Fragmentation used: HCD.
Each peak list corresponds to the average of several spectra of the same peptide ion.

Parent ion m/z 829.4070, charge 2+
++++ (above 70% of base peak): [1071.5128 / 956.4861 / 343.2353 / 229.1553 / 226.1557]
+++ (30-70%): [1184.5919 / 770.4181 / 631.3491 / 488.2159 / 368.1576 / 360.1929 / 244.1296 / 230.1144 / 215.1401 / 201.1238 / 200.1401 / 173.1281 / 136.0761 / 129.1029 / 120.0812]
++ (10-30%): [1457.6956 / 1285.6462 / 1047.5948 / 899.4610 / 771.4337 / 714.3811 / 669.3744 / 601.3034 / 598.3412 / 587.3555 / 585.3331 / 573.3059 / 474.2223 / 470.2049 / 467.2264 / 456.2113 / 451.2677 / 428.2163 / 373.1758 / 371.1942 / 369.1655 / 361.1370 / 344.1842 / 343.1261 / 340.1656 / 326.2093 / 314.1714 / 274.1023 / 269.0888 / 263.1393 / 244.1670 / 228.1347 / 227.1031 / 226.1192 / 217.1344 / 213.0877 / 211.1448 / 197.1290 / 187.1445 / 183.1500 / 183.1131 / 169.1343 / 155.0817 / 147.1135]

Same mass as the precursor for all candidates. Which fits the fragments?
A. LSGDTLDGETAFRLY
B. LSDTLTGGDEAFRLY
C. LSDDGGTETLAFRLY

LSGDTLDGETAFRLY (A).

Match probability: 0.99
Peaks accounted for: 120.0812 = immonium F; 136.0761 = immonium Y; 173.1281 = a2; 183.1131 = b2-H2O; 201.1238 = b2; 274.1023 = internal-GDT; 361.1370 = internal-SGDT; 373.1758 = b4; 451.2677 = y3; 456.2113 = b5-H2O; 474.2223 = b5; 598.3412 = y4; 669.3744 = y5; 770.4181 = y6; 771.4337 = y6 isotope; 899.4610 = y7; 956.4861 = y8; 1071.5128 = y9; 1184.5919 = y10; 1285.6462 = y11; 1457.6956 = y13